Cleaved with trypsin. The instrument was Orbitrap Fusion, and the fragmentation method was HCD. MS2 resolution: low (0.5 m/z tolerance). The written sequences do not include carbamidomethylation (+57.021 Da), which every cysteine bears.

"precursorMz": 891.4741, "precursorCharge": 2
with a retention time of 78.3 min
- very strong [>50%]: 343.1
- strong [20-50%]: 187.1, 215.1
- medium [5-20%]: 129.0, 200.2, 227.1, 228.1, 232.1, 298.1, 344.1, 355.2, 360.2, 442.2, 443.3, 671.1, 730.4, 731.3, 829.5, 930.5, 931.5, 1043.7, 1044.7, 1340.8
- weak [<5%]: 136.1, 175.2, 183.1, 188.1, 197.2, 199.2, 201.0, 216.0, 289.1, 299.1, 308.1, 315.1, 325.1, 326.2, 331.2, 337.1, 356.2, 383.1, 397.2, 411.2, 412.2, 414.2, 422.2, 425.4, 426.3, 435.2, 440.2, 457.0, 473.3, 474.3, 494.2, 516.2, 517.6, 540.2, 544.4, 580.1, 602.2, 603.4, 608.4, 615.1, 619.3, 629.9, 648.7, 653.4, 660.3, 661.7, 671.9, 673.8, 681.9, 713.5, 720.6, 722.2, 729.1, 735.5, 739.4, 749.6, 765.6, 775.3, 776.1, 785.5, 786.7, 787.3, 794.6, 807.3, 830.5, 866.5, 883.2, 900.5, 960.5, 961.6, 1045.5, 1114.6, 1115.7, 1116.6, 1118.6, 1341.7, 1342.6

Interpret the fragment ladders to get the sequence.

The 2+ precursor at m/z 891.4741 corresponds to a neutral mass of 1780.934 Da.

The y ladder begins at 19.018 (water plus a proton) and is read from the C-terminus:
y1 175.2: +156.2 = R
y2 289.1: +113.9 = N
y3 360.2: +71.1 = A
y4 473.3: +113.1 = L/I
y5 602.2: +128.9 = E
y6 730.4: +128.2 = K/Q
y7 829.5: +99.1 = V
y8 930.5: +101.0 = T
y9 1043.7: +113.2 = L/I
y10 1114.6: +70.9 = A
y12 1340.8: +226.2 = maybe E + P, or L/I + L/I; order not shown
Beyond the last y ion, up to the whole peptide (MH+): 441.1 = a gap, not read here

b-ion ladder, read starting at the N-terminus, from a single proton (1.007):
b2 215.1: +214.1 = maybe D + V, or L/I + T; order not shown
b3 343.1: +128.0 = K/Q
b4 442.2: +99.1 = V
b? 739.4: +297.2 = maybe C(+57.02) + H; order not shown

Reading, N- to C-terminus: <214.1>(K/Q)V<226.2>ALTV(K/Q)ELANR (unresolved stretches are given as masses). Leu and Ile weigh the same, so both are written L.

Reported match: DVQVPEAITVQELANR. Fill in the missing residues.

- DV: calculated 214.095, observed 214.1
- PE: calculated 226.095, observed 226.2
Total: 1780.932 Da calculated, 1780.934 Da from the precursor.

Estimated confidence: high
Fragment matches: y1 (175.2), y2 (289.1), y3 (360.2), y4 (473.3), y5 (602.2), y6 (730.4), y7 (829.5), y8 (930.5), y9 (1043.7), y10 (1114.6), y12 (1340.8), y12 2+ (671.1), b2 (215.1), b3 (343.1), b4 (442.2), b7 (739.4), b3-H2O (325.1), a2 (187.1), a3 (315.1), a4 (414.2), b4 isotope (443.3), y6 isotope (731.3), y7 isotope (830.5), y8 isotope (931.5), y12 isotope (1341.7)